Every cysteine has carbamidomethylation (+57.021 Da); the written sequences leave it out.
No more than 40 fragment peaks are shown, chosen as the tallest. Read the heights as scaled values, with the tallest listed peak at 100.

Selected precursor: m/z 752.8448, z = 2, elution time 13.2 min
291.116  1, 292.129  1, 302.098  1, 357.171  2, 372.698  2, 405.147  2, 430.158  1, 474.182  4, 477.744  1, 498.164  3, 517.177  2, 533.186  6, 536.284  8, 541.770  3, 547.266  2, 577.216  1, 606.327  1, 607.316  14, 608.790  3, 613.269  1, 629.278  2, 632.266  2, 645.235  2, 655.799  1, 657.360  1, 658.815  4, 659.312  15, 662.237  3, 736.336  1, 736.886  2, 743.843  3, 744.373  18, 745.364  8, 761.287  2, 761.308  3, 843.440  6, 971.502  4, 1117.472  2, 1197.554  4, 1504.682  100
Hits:
1) GMTDEQVHAFVDR 99%
Formula: C63H97N19O22S | Monoisotopic mass: 1503.6776 Da | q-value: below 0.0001 | Protein match: Probable ATP-dependent kinase TDA10 (TDA10, P42938) | Position in protein: 235-247 | Protein's organism: Saccharomyces cerevisiae | Order taken from the database: G1-M2, T3-D4, F10-R13
Fragment annotation:
291.116  1 ?, 292.129  1 ?, 302.098  1 ?, 357.171  2 ?, 372.698  2 y6²⁺, 405.147  2 b4, 430.158  1 ?, 474.182  4 int TDEQ, 477.744  1 y8-NH3²⁺, 498.164  3 ?, 517.177  2 ?, 533.186  6 ?, 536.284  8 y4, 541.770  3 y9-H2O²⁺, 547.266  2 ?, 577.216  1 ?, 606.327  1 ?, 607.316  14 y5, 608.790  3 ?, 613.269  1 ?, 629.278  2 ?, 632.266  2 ?, 645.235  2 ?, 655.799  1 ?, 657.360  1 ?, 658.815  4 y11²⁺, 659.312  15 ?, 662.237  3 b6, 736.336  1 ?, 736.886  2 ?, 743.843  3 precursor-H2O²⁺, 744.373  18 y6, 745.364  8 ?, 761.287  2 ?, 761.308  3 b7, 843.440  6 y7, 971.502  4 y8, 1117.472  2 ?, 1197.554  4 b11-H2O, 1504.682  100 precursor

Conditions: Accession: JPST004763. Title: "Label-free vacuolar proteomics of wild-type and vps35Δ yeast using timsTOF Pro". The sample originates from Saccharomyces cerevisiae. Isolated vacuoles digested with the iST kit; label-free DDA-PASEF on a timsTOF Pro; searched against UniProt yeast with PEAKS Studio X at 1% FDR. The sample: strain: BY4741; material: isolated vacuoles; genotype: vps35 deletion; time: stationary phase. The proteins underwent trypsin digestion. What were the spectra measured on? timsTOF Pro.